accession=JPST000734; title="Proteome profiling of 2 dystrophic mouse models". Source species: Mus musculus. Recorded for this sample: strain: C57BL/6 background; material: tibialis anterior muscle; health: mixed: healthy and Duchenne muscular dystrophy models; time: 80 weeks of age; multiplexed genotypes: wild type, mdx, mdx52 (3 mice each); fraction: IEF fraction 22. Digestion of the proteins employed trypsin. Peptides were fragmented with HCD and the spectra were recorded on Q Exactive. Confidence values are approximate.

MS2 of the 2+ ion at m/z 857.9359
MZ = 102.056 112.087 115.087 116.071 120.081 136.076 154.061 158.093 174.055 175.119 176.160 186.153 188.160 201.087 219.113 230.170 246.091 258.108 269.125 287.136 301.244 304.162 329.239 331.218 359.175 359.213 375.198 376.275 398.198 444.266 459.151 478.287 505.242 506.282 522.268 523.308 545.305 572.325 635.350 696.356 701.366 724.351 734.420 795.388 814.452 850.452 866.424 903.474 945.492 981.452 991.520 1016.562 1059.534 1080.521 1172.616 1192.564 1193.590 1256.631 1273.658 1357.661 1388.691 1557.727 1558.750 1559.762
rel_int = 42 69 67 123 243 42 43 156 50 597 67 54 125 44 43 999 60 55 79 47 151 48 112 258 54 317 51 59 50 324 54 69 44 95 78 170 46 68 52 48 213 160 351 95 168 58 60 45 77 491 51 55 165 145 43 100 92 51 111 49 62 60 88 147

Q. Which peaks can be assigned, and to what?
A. 175.12 [y1 +R], 304.16 [y2 +E], 375.20 [y3 +A], 522.27 [y4 +F], 635.35 [y5 +I], 734.42 [y6 +V], 991.52 [y9 +AAD], 359.21 [b1 +[TMT6plex]-E], 506.28 [b2 +F], 724.35 [b3 +W[Dioxidation]], 795.39 [b4 +A], 866.42 [b5 +A], 981.45 [b6 +D], 1080.52 [b7 +V], 158.09 [y1-NH3], 287.14 [y2-NH3], 505.24 [y4-NH3], 1192.56 [y10-NH3], 331.22 [a1], 478.29 [a2], 696.36 [a3], 201.09 [int. AE], 219.11 [int. FA], 258.11 [int. AAD], 102.06 [immonium E], 112.09 [immonium R-NH3], 120.08 [immonium F], 230.17 [whole tag]

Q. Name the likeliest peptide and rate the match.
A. [TMT6plex]-EFW[Dioxidation]AADVIFAER
Estimated confidence: 90%
Next best: none close

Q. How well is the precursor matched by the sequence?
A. With a calculated m/z of 857.9355, the error comes to +0.4 ppm.

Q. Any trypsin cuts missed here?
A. Zero missed sites.

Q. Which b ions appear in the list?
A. b1, b2, b3, b4, b5, b6 and b7.